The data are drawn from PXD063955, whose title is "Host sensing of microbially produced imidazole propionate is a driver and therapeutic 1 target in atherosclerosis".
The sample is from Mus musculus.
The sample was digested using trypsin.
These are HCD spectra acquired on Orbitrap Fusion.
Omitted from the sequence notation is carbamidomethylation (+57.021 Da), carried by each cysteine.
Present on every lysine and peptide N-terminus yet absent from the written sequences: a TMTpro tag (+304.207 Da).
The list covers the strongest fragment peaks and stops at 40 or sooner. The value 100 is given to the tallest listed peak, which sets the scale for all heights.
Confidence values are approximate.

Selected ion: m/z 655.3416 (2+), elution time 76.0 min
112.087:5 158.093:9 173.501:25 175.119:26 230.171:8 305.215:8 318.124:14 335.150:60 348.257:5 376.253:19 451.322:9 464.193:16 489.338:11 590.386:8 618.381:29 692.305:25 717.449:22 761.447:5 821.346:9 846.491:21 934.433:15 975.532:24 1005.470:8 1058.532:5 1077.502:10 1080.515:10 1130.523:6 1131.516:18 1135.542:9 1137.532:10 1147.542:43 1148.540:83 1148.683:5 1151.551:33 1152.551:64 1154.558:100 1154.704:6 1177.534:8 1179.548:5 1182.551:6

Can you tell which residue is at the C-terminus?
Arginine, i.e. R.

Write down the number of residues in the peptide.
Residue count: 8.

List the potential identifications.
  ALEVEECR (99%)

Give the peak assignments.
335.150 -> y2, 618.381 -> b3, 175.119 -> y1, 692.305 -> y5, 975.532 -> b6, 717.449 -> b4, 846.491 -> b5, 376.253 -> b1, 464.193 -> y3, 934.433 -> y7, 318.124 -> y2-NH3, 489.338 -> b2, 821.346 -> y6, 158.093 -> y1-NH3, 305.215 -> cleaved tag, 590.386 -> a3, 348.257 -> a1, 112.087 -> immonium R-NH3

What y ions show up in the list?
y1, y2, y3, y5, y6 and y7.

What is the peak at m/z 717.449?
m/z: 717.449 | Ion: b4 | Description: the first 4 residues (ALEV), charge 1+